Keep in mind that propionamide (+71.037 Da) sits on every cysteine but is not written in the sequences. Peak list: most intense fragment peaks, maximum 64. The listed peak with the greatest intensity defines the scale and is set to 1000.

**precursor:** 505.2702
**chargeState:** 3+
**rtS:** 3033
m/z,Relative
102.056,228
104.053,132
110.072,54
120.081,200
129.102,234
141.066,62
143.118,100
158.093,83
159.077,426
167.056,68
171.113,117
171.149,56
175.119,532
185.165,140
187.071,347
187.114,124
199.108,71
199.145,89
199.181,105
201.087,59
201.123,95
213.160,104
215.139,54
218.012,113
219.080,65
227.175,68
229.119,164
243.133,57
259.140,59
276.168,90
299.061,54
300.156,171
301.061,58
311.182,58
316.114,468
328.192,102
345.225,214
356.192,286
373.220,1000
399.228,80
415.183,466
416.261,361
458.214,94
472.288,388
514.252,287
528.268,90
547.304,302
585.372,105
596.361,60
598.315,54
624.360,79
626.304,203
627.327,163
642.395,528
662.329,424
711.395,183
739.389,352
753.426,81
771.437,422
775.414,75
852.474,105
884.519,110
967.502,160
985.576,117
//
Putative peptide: DWRPALLDMAGLR (99%)
PTMs: none | Matched intensity: 28% | Bond coverage: 8 of 12 | Order taken from the database: D1-R3, P4-A5, G11-L12
Peak identities:
  104.053 M immonium
  158.093 y1-NH3
  175.119 y1
  345.225 y3
  416.261 y4
  458.214 b3
  547.304 y5
  598.315 a5
  626.304 b5
  662.329 y6
  711.395 a6
  739.389 b6
  775.414 y7
  852.474 b7
  967.502 b8
Probable second peptide in the scan: DAEVVLIEGLVPTR/3 at m/z 504.29, with b2 187.071, y2 276.168, b3 316.114, y3 373.220, b4 415.183, y4 472.288, b5 514.252, y5 585.372, y6 642.395, y7 771.437, y8 884.519

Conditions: The peptides result from digestion with trypsin. Analysis was carried out on Q Exactive.